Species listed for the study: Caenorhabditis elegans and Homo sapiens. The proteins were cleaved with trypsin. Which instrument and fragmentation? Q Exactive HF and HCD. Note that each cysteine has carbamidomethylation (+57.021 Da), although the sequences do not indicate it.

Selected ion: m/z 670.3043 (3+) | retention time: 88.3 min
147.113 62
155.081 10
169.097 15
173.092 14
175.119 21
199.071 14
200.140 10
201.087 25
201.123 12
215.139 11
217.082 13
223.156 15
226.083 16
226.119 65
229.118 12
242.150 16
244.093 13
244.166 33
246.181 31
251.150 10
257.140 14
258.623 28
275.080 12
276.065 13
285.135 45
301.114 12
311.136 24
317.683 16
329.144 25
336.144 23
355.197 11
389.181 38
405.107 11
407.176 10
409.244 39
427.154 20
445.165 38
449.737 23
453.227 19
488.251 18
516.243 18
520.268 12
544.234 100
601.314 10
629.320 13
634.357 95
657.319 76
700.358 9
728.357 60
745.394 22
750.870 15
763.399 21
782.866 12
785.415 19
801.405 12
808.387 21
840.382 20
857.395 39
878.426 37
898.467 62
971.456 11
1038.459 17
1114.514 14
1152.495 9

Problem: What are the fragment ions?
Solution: y1 = 147.113, y2 = 246.181, y3 = 409.244, y5 = 634.357, y5^2+ = 317.683, y6 = 763.399, y7 = 878.426, y8 = 1038.459, y9 = 1152.495, y13^2+ = 782.866, b2 = 285.135, b3 = 445.165, b4 = 544.234, b5 = 657.319, b6 = 728.357, b7 = 857.395, y6-H2O = 745.394, b3-H2O = 427.154, a2 = 257.140, a4 = 516.243, a5 = 629.320, a6 = 700.358, AE-CO internal = 173.092, AE internal = 201.087, EN-H2O internal = 226.083, PQ internal = 226.119, EN internal = 244.093, NC internal = 275.080, CD internal = 276.065, PQY internal = 389.181, CDE internal = 405.107, FCV internal = 407.176, PQYV internal = 488.251

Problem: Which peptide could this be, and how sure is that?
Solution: HFCVLAENCDEPQYVK
Probability correct: 99%

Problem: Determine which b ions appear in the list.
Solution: b2, b3, b4, b5, b6 and b7.

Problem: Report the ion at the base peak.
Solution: What appears at m/z 544.234 is b4, namely the first 4 residues (HFCV), charge 1+.